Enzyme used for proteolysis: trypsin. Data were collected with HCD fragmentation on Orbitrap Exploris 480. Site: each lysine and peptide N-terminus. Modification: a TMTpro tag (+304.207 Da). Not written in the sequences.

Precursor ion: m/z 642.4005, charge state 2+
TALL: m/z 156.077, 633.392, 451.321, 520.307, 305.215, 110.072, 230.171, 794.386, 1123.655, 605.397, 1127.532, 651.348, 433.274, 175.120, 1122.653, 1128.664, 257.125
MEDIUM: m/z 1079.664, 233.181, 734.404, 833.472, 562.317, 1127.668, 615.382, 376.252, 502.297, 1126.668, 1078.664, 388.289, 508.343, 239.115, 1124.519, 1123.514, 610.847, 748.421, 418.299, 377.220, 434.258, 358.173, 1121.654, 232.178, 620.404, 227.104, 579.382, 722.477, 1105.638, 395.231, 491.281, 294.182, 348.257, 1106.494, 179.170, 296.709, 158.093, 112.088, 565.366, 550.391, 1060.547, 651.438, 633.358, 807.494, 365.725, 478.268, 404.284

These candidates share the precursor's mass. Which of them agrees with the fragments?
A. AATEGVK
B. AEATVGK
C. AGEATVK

It is C, AGEATVK. Totals of matched b and y ions: 5 for A, 4 for B and 10 for C.

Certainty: firm, 99%
Assignments: y1 +K 451.321, y2 +V 550.391, y3 +T 651.438, y4 +A 722.477, b1 +A 376.252, b2 +G 433.274, b3 +E 562.317, b4 +A 633.358, b5 +T 734.404, b6 +V 833.472, a1 348.257, prec-H2O++ 633.392, cleaved tag 305.215